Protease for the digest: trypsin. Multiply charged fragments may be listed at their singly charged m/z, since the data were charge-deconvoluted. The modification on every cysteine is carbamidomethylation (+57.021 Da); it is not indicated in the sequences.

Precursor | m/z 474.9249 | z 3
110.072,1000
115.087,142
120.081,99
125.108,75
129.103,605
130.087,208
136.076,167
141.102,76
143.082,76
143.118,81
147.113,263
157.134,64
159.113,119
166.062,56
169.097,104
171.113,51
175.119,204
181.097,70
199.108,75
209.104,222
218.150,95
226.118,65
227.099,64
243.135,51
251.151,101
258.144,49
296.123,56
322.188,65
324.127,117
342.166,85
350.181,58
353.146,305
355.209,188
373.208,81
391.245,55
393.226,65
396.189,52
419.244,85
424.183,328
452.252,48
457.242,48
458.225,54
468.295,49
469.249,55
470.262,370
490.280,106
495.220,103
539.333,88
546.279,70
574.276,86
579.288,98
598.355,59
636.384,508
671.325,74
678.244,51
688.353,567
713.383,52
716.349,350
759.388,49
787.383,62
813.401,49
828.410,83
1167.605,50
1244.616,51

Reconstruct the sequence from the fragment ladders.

Precursor m/z 474.9249 at 3+ works out to 1421.753 Da neutral mass.

The y ions, taken from the C-terminus, build up from water plus a proton (19.018):
y1 147.113: +128.095 = K
y2 218.150: +71.037 = A
y3 355.209: +137.059 = H
y4 468.295: +113.086 = L/I
y5 539.333: +71.038 = A
y6 636.384: +97.051 = P
y(n) 1167.605: +531.221 = residues left unassigned
Subtracting the last y ion from MH+: 255.16 = maybe R + V; order not shown

b series, read from the N-terminus, beginning at a proton (1.007):
b2 143.082: +142.075 = perhaps A + A
b4 393.226: +250.144 = maybe H + L/I; order not shown
b(n) 579.288: +186.062 = maybe W, or A + D, or E + G; order not shown
b(n) 716.349: +137.061 = H
b(n) 787.383: +71.034 = A

Between the cleavages of b 143.082 and y 1167.605, by the precursor mass: 113.08 = L/I
Between the cleavages of b 393.226 and y 1167.605, by the precursor mass: 137.06 = H

Putting the steps together: [gap 142.075]LH[gap 186.062]HAPALHAK. This is not a full sequence. Mass does not tell L from I, so L stands for either.

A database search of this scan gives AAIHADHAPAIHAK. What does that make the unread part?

AA weighs 142.074, for the gap of 142.075.
AD weighs 186.064, for the gap of 186.062.
Peptide mass: 1421.753 Da (calculated).

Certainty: 0.99
Assignments:
mz,ion
110.072,immonium H
129.103,y1-H2O
688.353,a7
636.384,y6
716.349,b7
147.113,y1
130.087,y1-NH3
355.209,y3
115.087,a2
490.280,int. PAIHA
579.288,b6
218.150,y2
539.333,y5
419.244,int. PAIH
143.082,b2
393.226,b4
322.188,int. AIH
787.383,b8
469.249,p-NH3^3
1167.605,y11
468.295,y4
759.388,a8